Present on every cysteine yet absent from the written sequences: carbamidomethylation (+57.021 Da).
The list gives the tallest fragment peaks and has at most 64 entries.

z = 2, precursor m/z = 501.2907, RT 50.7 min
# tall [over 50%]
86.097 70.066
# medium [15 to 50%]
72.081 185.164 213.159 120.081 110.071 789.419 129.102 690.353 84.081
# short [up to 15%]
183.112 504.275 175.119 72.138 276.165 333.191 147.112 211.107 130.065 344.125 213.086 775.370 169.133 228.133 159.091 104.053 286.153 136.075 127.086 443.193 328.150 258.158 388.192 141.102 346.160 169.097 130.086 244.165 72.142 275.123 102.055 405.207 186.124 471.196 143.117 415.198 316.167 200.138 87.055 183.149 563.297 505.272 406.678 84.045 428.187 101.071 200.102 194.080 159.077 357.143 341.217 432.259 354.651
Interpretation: LVVWVETR - near certain
Molecular formula: C47H76N12O12; Monoisotopic mass: 1000.5706 Da; Intensity explained: 46%; Bond coverage: 6 of 7; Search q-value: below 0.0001; Protein match: Polymerase nucleotidyl transferase domain-containing protein (NITMOv2_2392, A0A0K2GDX5); Residues: 241-248; Order not shown by the fragments: L1-V2
Matched peaks:
mz,ion
175.119,y1
276.165,y2
405.207,y3
504.275,y4
690.353,y5
789.419,y6
213.159,b2
185.164,a2
258.158,int(VW-CO)
286.153,int(VW)
415.198,int(WVE)
72.081,Imm-V
84.045,Imm-E-H2O
86.097,Imm-L/I
102.055,Imm-E
159.091,Imm-W

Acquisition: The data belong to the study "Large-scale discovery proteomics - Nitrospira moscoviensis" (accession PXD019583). Species: Nitrospira moscoviensis. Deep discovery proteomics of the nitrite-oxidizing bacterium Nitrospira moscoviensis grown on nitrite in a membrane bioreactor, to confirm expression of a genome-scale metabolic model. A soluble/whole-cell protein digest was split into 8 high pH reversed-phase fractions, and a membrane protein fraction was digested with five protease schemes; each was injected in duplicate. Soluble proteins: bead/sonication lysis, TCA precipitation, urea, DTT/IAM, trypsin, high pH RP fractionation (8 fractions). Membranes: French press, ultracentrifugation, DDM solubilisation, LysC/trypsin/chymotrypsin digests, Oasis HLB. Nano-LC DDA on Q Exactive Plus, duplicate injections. The sample: run type: fraction series; strain: M-1; genome: NZ_CP011801.1; material: cells; medium: NOB mineral salts medium with nitrite; setting: membrane bioreactor, steady state; extract: soluble protein fraction, high pH reversed-phase fractionated; fraction: high pH fraction 6. Proteolysis was carried out with trypsin.